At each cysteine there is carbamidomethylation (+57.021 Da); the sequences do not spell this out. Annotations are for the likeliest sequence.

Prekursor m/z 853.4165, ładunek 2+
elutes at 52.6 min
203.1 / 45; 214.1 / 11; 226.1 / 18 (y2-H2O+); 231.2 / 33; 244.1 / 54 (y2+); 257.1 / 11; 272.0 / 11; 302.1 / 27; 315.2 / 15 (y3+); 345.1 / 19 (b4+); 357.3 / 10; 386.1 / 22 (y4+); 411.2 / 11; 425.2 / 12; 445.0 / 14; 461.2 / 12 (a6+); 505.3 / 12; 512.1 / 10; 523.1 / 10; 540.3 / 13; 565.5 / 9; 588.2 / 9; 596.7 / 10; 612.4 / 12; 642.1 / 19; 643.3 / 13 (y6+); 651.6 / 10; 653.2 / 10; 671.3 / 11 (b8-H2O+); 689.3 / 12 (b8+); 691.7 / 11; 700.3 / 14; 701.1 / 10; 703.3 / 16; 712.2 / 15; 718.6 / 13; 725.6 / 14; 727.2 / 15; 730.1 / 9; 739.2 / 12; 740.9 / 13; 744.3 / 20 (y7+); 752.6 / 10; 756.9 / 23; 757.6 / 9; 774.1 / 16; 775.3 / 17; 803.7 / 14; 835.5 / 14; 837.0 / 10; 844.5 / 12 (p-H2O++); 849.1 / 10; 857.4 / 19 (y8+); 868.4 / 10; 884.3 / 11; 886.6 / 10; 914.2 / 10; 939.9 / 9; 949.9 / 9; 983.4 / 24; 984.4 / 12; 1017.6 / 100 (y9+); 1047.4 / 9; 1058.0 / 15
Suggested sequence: VGMGSGSICITQEAAPK
Certainty: 99%
PTMs: only the fixed ones; Theoretical neutral mass: 1704.8175 Da; Precursor mass error: +0.6 ppm; Share of listed intensity explained: 32%; From protein: IMP dehydrogenase (Impdh2, A0A0A6YY72); Residues: 117-133; Protein's organism: Mus musculus

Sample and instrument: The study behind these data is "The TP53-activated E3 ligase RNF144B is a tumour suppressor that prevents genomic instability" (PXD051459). Sample source (organism): Mus musculus. Recorded for this sample: material: oncogene-expressing (E1A, HRas G12V) mouse embryonic fibroblasts; genotype: Rnf144b knockdown (shRNA); medium: DMEM with 10% FBS. The peptides result from digestion with trypsin. Fragment spectra were generated by HCD and measured on Orbitrap Eclipse. MS2 resolution: low (0.5 m/z tolerance).